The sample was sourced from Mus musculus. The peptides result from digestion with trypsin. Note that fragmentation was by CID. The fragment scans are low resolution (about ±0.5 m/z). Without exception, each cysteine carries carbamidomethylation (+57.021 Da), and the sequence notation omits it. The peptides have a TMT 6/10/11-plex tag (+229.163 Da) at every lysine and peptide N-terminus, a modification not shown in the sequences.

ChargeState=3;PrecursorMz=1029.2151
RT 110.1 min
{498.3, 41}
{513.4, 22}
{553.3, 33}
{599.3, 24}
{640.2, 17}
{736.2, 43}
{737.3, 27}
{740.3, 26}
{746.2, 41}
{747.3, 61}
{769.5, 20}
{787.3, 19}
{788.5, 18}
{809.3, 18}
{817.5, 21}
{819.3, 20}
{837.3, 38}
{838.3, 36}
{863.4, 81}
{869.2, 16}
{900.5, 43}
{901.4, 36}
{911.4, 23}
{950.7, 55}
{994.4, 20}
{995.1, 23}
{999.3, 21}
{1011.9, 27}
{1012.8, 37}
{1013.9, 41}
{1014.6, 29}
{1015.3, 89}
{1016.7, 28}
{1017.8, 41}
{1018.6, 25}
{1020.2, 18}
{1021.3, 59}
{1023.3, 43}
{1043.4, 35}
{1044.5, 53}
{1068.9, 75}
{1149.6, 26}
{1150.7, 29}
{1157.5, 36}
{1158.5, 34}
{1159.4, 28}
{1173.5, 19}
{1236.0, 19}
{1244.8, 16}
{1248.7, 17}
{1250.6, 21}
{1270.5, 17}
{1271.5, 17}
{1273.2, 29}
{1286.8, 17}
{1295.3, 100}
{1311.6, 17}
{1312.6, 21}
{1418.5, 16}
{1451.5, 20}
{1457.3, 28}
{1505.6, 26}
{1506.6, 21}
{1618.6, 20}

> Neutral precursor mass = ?
The expression (m/z − 1.00728) × 3 evaluates to 3084.623 Da.

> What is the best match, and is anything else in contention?
GLINLGNTCFMNCIVQALTHTPLLR
P(correct): 85%
Next best: GLINLGNTCFMNCIVQALTHTPILR (15%)

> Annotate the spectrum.
y4+ 498.3
b3+ 513.4
y5+ 599.3
y6+ 736.2
y6+ M+1 737.3
b5+ 740.3
a6+ 769.5
y7-H2O+ 819.3
y7+ 837.3
b13++ 863.4
b7+ 911.4
y8+ 950.7
b8-H2O+ 994.4
y9+ 1021.3
precursor-H2O+++ 1023.3
b17++ 1068.9
y10+ 1149.6
y20++ 1173.5
y11+ 1248.7

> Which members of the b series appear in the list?
b3, b5, b7, b13 and b17.

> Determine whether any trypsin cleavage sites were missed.
None.